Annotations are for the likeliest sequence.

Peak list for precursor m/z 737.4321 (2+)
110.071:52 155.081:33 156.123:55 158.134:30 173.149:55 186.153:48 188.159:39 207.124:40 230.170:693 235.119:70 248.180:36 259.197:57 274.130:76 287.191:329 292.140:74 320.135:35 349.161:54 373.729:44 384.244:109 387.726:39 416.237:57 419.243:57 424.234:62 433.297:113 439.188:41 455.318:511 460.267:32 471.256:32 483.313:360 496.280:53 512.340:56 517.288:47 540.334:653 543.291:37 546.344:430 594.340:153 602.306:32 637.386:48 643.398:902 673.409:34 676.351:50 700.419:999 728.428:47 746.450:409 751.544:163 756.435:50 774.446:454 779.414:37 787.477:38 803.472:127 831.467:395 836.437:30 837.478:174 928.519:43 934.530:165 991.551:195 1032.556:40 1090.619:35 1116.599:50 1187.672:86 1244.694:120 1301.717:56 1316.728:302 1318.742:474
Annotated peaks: 433.297 = y2 +GK[+229.1629]; 546.344 = y3 +P[+15.9949]; 643.398 = y4 +P; 700.419 = y5 +G; 837.478 = y6 +H; 419.243 = y6^2+; 934.530 = y7 +P; 991.551 = y8 +G; 496.280 = y8^2+; 1090.619 = y9 +V; 1187.672 = y10 +P; 594.340 = y10^2+; 287.191 = b1 +[+229.1629]-G; 384.244 = b2 +P; 483.313 = b3 +V; 540.334 = b4 +G; 637.386 = b5 +P; 774.446 = b6 +H; 387.726 = b6^2+; 831.467 = b7 +G; 416.237 = b7^2+; 928.519 = b8 +P; 756.435 = b6-18; 259.197 = a1; 455.318 = a3; 512.340 = a4; 746.450 = a6; 803.472 = a7; 728.428 = parent-18^2+; 155.081 = int(GP); 207.124 = int(PH-28); 235.119 = int(PH); 292.140 = int(GPH); 349.161 = int(GPHG); 110.071 = Imm-H; 230.170 = tag ion
Rank 1: [+229.1629]-GPVGPHGPP[+15.9949]GK[+229.1629] - 90%
PTMs: a TMT 6/10/11-plex tag on the N-terminus, oxidation on P9 and a TMT 6/10/11-plex tag on K11 | Calculated monoisotopic mass: 1472.8505 Da | Explained intensity: 79% | Bond coverage: 9 of 10 | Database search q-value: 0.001 | Source protein: Collagen alpha-1(III) chain (Col3a1, P08121) | Organism: Mus musculus | Precursor neutral mass: 1472.850 Da | Residues the ladder does not order: G10-K11

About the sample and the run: Source species: Mus musculus. Sample details: strain: C57BL/6J; genotype: wild type. The digesting enzyme was trypsin. The instrument in this experiment was Orbitrap Fusion Lumos.